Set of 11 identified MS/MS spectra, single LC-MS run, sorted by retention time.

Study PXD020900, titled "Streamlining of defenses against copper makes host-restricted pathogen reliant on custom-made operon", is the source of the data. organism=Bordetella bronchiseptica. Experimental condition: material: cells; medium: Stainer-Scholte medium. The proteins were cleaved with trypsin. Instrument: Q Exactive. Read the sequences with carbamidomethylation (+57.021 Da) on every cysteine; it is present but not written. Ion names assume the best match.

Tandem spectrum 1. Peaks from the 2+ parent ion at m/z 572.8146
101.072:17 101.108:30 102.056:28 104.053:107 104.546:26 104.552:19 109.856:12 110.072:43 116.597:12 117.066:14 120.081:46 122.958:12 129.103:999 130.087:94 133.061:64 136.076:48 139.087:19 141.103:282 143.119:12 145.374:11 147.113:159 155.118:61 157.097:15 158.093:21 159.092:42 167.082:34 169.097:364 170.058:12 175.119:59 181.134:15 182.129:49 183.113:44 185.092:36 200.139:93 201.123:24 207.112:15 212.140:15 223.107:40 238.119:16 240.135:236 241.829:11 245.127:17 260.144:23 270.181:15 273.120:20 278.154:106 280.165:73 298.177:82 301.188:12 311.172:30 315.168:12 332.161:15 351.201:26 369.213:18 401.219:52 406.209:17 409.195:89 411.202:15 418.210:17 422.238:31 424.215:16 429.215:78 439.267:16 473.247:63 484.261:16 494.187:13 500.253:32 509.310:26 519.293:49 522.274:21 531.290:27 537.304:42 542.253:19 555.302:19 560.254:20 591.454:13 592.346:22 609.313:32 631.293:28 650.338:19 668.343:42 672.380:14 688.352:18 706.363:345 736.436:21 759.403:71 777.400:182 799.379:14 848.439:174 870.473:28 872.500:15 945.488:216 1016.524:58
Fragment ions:
- y1, 147.11
- y2, 278.15
- y3, 409.20
- y4, 522.27
- y5, 609.31
- y6, 706.36
- y7, 777.40
- y8, 848.44
- y9, 945.49
- y9++, 473.25
- y10, 1016.52
- b2, 200.14
- b5, 439.27
- b8, 736.44
- y1-H2O, 129.10
- y1-NH3, 130.09
- y2-H2O, 260.14
- y6-H2O, 688.35
- y10-NH3++, 500.25
- b2-H2O, 182.13
- b2-NH3, 183.11
- b3-NH3, 280.17
- b4-NH3, 351.20
- b5-NH3, 422.24
- b6-NH3, 519.29
- a1, 101.11
- internal-APA, 240.14
- internal-PSI, 298.18
- internal-APAA, 311.17
- internal-APSI, 369.21
- internal-PSIM, 429.22
- internal-PAAPSI, 537.30
- internal-PSIMM, 560.25
- Imm-M, 104.05
Peptide call: KAPAAPSIMMK
Chance of being right: 99%

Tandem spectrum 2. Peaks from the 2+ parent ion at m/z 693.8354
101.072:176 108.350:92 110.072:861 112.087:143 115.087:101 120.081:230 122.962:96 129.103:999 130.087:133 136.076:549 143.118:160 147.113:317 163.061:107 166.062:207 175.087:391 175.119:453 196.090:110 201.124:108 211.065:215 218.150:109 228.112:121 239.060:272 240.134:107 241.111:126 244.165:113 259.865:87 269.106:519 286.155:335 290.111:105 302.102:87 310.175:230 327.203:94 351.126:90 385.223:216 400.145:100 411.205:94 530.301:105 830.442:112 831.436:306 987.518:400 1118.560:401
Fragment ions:
- y1, 175.12
- y5, 530.30
- y8, 831.44
- y10, 987.52
- y11, 1118.56
- b2, 269.11
- b3, 400.15
- a2, 241.11
- Imm-H, 110.07
- Imm-R-NH3, 112.09
Peptide call: MHMGVTAENVAAR
Chance of being right: 90%

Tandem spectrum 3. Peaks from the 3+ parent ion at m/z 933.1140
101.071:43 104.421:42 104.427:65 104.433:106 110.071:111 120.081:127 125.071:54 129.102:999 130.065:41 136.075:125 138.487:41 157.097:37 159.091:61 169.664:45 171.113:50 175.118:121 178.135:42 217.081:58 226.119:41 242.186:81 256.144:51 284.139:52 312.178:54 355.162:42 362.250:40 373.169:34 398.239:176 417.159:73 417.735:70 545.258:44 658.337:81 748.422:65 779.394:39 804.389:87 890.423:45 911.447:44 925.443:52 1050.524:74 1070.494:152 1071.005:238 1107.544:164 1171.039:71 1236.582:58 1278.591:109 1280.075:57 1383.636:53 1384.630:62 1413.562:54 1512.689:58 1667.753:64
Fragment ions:
- y4, 398.24
- y7, 748.42
- y10, 1050.52
- y11, 1107.54
- y12, 1236.58
- y13, 1383.64
- y14, 1512.69
- y20++, 1070.49
- y24++, 1278.59
- b2, 242.19
- b6, 658.34
- y1-H2O, 129.10
- y15-H2O++, 804.39
- internal-SEEA, 417.16
- Imm-H, 110.07
- Imm-F, 120.08
- Imm-W, 159.09
- y20++ 13C, 1071.01
- y13 13C, 1384.63
Peptide call: IKSEEAPWSSGLEFEGGNMGHRPGPK
Chance of being right: 90%

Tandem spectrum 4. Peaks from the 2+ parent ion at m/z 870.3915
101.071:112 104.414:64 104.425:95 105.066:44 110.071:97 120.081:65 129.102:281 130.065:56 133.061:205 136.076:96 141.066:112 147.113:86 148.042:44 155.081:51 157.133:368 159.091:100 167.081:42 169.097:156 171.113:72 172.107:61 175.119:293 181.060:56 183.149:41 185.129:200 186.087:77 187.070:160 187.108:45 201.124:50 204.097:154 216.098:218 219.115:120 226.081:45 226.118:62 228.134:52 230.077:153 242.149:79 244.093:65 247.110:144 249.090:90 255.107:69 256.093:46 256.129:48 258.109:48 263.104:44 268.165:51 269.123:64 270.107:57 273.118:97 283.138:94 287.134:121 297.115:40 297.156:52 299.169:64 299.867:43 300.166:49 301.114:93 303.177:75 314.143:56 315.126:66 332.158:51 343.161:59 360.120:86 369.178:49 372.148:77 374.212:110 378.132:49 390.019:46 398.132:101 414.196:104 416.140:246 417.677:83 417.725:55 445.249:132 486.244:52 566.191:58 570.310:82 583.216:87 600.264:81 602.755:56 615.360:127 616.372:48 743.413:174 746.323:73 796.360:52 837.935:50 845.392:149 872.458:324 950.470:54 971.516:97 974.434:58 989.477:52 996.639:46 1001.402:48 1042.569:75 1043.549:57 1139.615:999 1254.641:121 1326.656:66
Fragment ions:
- y1, 133.06
- y2, 204.10
- y3, 332.16
- b3, 300.17
- b4, 486.24
- b6, 746.32
- b7, 845.39
- b8, 974.43
- y2-H2O, 186.09
- y2-NH3, 187.07
- y3-H2O, 314.14
- y3-NH3, 315.13
- b3-NH3, 283.14
- b7-H2O++, 414.20
- b10-H2O++, 602.76
- Imm-Q, 101.07
- Imm-W, 159.09
Peptide call: NGKWEMVETM(ox)VSQAN
Chance of being right: 90%

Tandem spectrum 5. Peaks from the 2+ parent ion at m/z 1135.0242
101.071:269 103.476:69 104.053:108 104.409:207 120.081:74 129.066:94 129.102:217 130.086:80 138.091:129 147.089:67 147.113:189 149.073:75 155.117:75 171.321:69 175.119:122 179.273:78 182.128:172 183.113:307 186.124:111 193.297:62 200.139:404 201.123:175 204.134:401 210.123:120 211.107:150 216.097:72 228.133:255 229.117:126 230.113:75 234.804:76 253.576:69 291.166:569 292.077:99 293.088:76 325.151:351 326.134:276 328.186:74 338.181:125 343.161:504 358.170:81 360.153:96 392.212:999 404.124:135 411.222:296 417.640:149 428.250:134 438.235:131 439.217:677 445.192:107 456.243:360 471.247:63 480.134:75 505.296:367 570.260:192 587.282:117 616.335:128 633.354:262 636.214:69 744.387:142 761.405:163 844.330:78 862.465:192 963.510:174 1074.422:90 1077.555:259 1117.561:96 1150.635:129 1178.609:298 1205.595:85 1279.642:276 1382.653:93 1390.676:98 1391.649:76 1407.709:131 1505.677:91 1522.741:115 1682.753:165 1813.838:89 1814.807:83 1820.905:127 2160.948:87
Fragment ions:
- y1, 147.11
- y2, 204.13
- y3, 291.17
- y4, 392.21
- y5, 505.30
- y6, 633.35
- y7, 761.41
- y8, 862.47
- y9, 963.51
- y10, 1077.56
- y11, 1178.61
- y12, 1279.64
- y13, 1407.71
- y14, 1522.74
- y15, 1682.75
- b2, 228.13
- b3, 343.16
- b4, 456.24
- b5, 587.28
- y1-H2O, 129.10
- y1-NH3, 130.09
- y2-H2O, 186.12
- y6-NH3, 616.34
- y7-NH3, 744.39
- y13-NH3, 1390.68
- b2-H2O, 210.12
- b2-NH3, 211.11
- b3-H2O, 325.15
- b3-NH3, 326.13
- b4-H2O, 438.24
- b4-NH3, 439.22
- b5-NH3, 570.26
- b7-H2O, 844.33
- b9-NH3, 1074.42
- a1, 101.07
- a2, 200.14
- a4, 428.25
- internal-DL-CO, 201.12
- internal-TN, 216.10
- internal-DL, 229.12
- internal-QT, 230.11
- internal-MC, 292.08
- internal-VDL, 328.19
- internal-TQQ, 358.17
- internal-CDQ, 404.12
- Imm-M, 104.05
Peptide call: QVDLMCDQTTNTTQQITSGK
Chance of being right: 99%

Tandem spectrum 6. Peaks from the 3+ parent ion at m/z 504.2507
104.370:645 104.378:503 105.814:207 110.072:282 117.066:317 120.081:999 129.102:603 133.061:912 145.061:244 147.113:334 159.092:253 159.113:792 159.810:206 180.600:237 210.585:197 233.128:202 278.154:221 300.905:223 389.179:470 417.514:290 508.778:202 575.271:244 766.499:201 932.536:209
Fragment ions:
- y1, 147.11
- y2, 278.15
- b2, 145.06
- y1-H2O, 129.10
- a2, 117.07
- Imm-F, 120.08
Peptide call: SGDM(ox)RPLFEAIMK
Chance of being right: 85%
Alternative assignments: SGDMRPLFEAIM(ox)K (5%)
Positional isomers that this scan does not fully resolve.

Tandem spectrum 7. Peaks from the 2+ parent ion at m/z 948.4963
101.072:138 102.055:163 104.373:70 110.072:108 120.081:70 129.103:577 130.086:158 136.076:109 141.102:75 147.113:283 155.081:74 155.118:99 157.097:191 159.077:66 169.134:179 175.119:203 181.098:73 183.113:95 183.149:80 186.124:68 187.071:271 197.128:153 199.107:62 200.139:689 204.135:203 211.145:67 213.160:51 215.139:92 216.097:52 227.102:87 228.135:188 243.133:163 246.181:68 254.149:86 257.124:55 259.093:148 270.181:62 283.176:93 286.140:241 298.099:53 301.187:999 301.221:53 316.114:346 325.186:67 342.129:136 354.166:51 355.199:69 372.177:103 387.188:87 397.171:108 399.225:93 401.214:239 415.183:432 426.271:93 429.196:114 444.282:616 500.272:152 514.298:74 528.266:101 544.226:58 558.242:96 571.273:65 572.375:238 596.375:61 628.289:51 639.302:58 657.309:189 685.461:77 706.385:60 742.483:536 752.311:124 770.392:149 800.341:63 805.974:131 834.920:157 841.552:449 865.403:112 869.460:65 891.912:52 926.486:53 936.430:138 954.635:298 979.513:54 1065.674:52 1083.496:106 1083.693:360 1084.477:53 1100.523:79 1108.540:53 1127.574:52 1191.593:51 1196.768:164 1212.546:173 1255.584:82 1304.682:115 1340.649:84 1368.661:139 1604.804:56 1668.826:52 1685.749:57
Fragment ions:
- y1, 147.11
- y2, 204.14
- y3, 301.19
- y9, 1100.52
- y15, 1668.83
- y15++, 834.92
- b2, 228.14
- b3, 325.19
- y1-H2O, 129.10
- y1-NH3, 130.09
- y2-H2O, 186.12
- y3-H2O, 283.18
- y9-NH3, 1083.50
- a2, 200.14
- internal-PVG, 254.15
- internal-PVGT, 355.20
- Imm-E, 102.06
- Imm-H, 110.07
Peptide call: NIPVGTTIHCIEM(ox)IPGK
Chance of being right: 90%

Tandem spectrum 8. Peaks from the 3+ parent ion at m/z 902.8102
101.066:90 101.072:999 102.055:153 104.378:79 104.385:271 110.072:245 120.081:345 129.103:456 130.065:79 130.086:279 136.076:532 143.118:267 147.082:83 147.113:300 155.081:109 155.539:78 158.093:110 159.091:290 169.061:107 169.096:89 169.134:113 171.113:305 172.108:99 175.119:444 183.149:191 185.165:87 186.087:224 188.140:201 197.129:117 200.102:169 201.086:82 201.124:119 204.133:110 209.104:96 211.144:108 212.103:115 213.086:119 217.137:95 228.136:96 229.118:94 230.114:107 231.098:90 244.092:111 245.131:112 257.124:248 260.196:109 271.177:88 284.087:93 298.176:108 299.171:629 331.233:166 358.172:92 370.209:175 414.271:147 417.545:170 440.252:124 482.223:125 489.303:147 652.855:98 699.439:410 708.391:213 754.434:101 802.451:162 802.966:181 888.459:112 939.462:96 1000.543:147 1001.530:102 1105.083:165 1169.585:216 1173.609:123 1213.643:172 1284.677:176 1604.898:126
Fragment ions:
- y1, 147.11
- y2, 260.20
- y3, 331.23
- y5, 489.30
- y7, 699.44
- y8++, 414.27
- b2, 171.11
- b3, 299.17
- b4, 370.21
- y1-H2O, 129.10
- y1-NH3, 130.09
- b5-NH3, 482.22
- a2, 143.12
- a3, 271.18
- internal-SAA-H2O, 212.10
- internal-SAA, 230.11
- internal-GQA, 257.12
- internal-PIS, 298.18
- internal-PISAA, 440.25
- Imm-Q, 101.07
- Imm-E, 102.06
- Imm-H, 110.07
Peptide call: LGQAETENLM(ox)PHDLINSKPISAAIK
Chance of being right: 90%

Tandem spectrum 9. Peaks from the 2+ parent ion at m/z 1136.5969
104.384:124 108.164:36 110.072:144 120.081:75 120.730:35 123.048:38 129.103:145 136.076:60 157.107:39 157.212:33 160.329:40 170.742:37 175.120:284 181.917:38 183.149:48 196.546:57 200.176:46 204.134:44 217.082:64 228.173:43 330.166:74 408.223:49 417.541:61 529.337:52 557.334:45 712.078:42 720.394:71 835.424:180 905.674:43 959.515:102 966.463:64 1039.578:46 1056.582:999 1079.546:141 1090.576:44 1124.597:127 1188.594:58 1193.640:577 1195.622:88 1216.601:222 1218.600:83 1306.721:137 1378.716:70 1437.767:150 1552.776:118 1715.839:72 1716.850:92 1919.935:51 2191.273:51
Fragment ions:
- y1, 175.12
- y9, 959.52
- y10, 1056.58
- y11, 1193.64
- y12, 1306.72
- y13, 1437.77
- y14, 1552.78
- y15, 1715.84
- b2, 228.17
- b5, 557.33
- b6, 720.39
- b7, 835.42
- b8, 966.46
- b9, 1079.55
- b10, 1216.60
- y1-H2O, 157.11
- a2, 200.18
- a5, 529.34
- internal-SE, 217.08
- internal-SEL, 330.17
- Imm-H, 110.07
- Imm-Y, 136.08
- y15 13C, 1716.85
Peptide call: KVSELYDMIHPNANATLTVR
Chance of being right: 90%

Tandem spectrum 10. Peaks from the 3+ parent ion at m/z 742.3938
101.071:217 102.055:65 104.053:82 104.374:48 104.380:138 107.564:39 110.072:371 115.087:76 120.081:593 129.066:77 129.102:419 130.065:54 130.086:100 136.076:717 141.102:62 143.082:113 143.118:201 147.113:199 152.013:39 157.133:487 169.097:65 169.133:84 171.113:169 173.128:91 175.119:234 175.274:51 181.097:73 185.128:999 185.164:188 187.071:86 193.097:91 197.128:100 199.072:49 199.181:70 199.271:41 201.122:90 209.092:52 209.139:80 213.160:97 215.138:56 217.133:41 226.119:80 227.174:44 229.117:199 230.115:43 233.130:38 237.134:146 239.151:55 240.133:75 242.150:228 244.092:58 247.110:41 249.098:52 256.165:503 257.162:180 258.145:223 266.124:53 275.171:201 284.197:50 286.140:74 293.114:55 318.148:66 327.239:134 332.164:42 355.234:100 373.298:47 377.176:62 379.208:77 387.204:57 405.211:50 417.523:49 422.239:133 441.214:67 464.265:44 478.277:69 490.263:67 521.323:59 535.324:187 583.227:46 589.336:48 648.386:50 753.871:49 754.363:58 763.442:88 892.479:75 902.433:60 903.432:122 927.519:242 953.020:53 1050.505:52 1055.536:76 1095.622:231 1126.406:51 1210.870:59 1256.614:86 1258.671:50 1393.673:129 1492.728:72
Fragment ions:
- y1, 147.11
- y2, 275.17
- y3, 422.24
- y4, 535.32
- y7, 892.48
- y8, 1055.54
- y10, 1256.61
- y11, 1393.67
- b2, 185.13
- b3, 256.17
- b4, 355.23
- y1-H2O, 129.10
- y1-NH3, 130.09
- y2-H2O, 257.16
- y2-NH3, 258.15
- y3-NH3, 405.21
- a2, 157.13
- a4, 327.24
- internal-AA-CO, 115.09
- internal-AA, 143.08
- internal-AV-CO, 143.12
- internal-AV, 171.11
- internal-VL-CO, 185.16
- internal-ID-CO, 201.12
- internal-HV-CO, 209.14
- internal-VL, 213.16
- internal-ID, 229.12
- internal-HV, 237.13
- internal-LQ, 242.15
- internal-QH, 266.12
- internal-AVL, 284.20
- internal-YE, 293.11
- internal-LQH, 379.21
- internal-VLQH, 478.28
- Imm-Q, 101.07
- Imm-E, 102.06
- Imm-H, 110.07
- Imm-F, 120.08
- Imm-Y, 136.08
Peptide call: IAAVLQHVHSNYEIDLFQK
Chance of being right: 99%

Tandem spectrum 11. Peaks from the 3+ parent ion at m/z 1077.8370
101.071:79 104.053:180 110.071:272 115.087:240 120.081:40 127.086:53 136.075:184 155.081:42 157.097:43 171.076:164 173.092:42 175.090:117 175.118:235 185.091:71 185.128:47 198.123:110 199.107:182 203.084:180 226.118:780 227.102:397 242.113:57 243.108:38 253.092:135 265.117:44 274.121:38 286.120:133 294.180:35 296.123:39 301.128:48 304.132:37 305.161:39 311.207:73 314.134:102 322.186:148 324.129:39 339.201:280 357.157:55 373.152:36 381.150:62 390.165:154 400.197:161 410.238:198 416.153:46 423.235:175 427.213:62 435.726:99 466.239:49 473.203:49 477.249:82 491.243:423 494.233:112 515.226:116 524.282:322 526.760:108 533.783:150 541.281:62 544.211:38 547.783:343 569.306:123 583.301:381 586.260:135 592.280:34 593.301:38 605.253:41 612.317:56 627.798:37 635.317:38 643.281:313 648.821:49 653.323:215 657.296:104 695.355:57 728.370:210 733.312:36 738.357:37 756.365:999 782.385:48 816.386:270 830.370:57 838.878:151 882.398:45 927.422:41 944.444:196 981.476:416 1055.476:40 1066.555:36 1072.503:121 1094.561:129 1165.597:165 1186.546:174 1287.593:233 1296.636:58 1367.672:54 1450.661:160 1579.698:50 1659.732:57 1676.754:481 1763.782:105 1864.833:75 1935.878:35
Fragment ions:
- y1, 175.12
- y2, 322.19
- y3, 423.24
- y4, 524.28
- y5, 653.32
- y6, 816.39
- y7, 944.44
- y8, 1072.50
- y9, 1186.55
- y10, 1287.59
- y11, 1450.66
- y12, 1579.70
- y13, 1676.75
- y13++, 838.88
- y14, 1763.78
- y14++, 882.40
- y15, 1864.83
- y16, 1935.88
- b3, 400.20
- b4, 515.23
- b5, 586.26
- b6, 643.28
- b7, 756.37
- b8++, 427.21
- b9, 981.48
- b9++, 491.24
- b10, 1094.56
- b10++, 547.78
- b11, 1165.60
- b11++, 583.30
- b12, 1296.64
- b12++, 648.82
- b13, 1367.67
- y2-NH3, 305.16
- y5-H2O, 635.32
- y7-NH3, 927.42
- y8-NH3, 1055.48
- y13-NH3, 1659.73
- y13-NH3++, 830.37
- b7-H2O, 738.36
- a7, 728.37
- internal-AT-H2O, 155.08
- internal-SP-CO, 157.10
- internal-AT, 173.09
- internal-AM-CO, 175.09
- internal-SP, 185.09
- internal-IA, 185.13
- internal-PQ-CO, 198.12
- internal-PE-CO, 199.11
- internal-AM, 203.08
- internal-PQ, 226.12
- internal-PE, 227.10
- internal-NQ, 243.11
- internal-HD, 253.09
- internal-YT, 265.12
- internal-AMA, 274.12
- internal-MAT-H2O, 286.12
- internal-SPE-H2O, 296.12
- internal-YH, 301.13
- internal-MAT, 304.13
- internal-SPE, 314.13
- internal-HDA, 324.13
- internal-LPQ, 339.20
- internal-HDAG, 381.15
- internal-PEY, 390.17
- internal-PQIA, 410.24
- internal-YHD, 416.15
- internal-PQIAM, 541.28
- internal-PEYTN, 605.25
- internal-PQIAMA, 612.32
- internal-PEYTNQ, 733.31
- Imm-Q, 101.07
- Imm-M, 104.05
- Imm-H, 110.07
- Imm-F, 120.08
- Imm-Y, 136.08
Peptide call: VYHDAGLPQIAMATSPEYTNQQYETTFR
Chance of being right: 99%